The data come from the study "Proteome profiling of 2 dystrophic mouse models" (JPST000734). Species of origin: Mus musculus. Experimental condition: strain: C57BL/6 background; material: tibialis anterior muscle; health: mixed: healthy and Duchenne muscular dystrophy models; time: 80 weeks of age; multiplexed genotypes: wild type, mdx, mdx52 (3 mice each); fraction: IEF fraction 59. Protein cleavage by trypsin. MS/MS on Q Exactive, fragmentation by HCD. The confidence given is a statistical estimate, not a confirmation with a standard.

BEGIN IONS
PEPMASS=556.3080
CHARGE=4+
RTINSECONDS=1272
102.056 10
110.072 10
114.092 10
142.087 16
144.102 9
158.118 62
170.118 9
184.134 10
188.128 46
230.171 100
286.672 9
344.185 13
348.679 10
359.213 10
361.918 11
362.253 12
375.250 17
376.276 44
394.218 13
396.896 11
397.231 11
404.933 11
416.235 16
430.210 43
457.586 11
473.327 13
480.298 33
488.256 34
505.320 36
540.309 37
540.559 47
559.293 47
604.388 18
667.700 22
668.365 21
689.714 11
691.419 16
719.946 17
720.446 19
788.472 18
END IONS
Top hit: (tmt)-ADRDGDK(tmt)M(ox)APSVEK(tmt), near certain, 99%
Precursor mass error: +2.1 ppm; Intensity explained: 45%; Backbone bonds with an ion: 9 of 13; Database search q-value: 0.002; Protein: Cytoplasmic dynein 1 heavy chain 1 (Dync1h1, Q9JHU4); Protein's organism: Mus musculus; Observed mass: 2221.203 Da; Order not shown by the fragments: A1-D2, G5-D6, K7-A9
Peak labels:
102.056,imm. E
230.171,intact tag
286.672,b3^2+
344.185,b4^2+
376.276,y1
416.235,b2
430.210,b6^2+
505.320,y2
540.309,precursor-CH4SO^4+
540.559,precursor-CH4SO^4+ isotope
604.388,y3
691.419,y4
788.472,y5